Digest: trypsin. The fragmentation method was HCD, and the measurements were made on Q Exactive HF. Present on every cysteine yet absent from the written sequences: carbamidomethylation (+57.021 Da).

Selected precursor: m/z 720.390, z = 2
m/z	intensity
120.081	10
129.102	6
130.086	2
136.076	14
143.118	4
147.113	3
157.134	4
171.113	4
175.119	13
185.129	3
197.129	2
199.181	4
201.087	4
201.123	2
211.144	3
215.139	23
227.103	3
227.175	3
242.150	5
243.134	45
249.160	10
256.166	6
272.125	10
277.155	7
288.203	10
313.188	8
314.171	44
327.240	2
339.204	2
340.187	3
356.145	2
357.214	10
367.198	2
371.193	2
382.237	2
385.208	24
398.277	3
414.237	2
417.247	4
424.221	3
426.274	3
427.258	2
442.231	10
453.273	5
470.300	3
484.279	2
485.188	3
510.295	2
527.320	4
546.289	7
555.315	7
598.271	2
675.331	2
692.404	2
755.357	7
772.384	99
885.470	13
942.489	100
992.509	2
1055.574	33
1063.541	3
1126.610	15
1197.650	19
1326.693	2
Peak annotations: y1 = 175.119; y2 = 288.203; y3 = 417.247; y4 = 546.289; y5 = 675.331; y6 = 772.384; y7 = 885.470; y8 = 942.489; y9 = 1055.574; y10 = 1126.610; y11 = 1197.650; y12 = 1326.693; b2 = 243.134; b3 = 314.171; b4 = 385.208; b6 = 555.315; y6-NH3 = 755.357; b4-H2O = 367.198; a2 = 215.139; a4 = 357.214; a6 = 527.320; int IG-CO = 143.118; int AI-CO = 157.134; int IG = 171.113; int AI = 185.129; int EA = 201.087; int IP = 211.144; int PE = 227.103; int AIG = 242.150; int AAI = 256.166; int EAA = 272.125; int AAIG = 313.188; int IPE = 340.187; int PEE = 356.145; int PEEQ(+0.98) = 485.188; int PEEQ(+0.98)L = 598.271
Best hit: LEAAIGIPEEQ(+0.98)LR, 99%
Mods: deamidation on Q11 | Calculated mass: 1438.7668 Da | Bond coverage: 12 of 12 | Precursor neutral mass: 1438.765 Da | Residues whose order the peaks leave open: none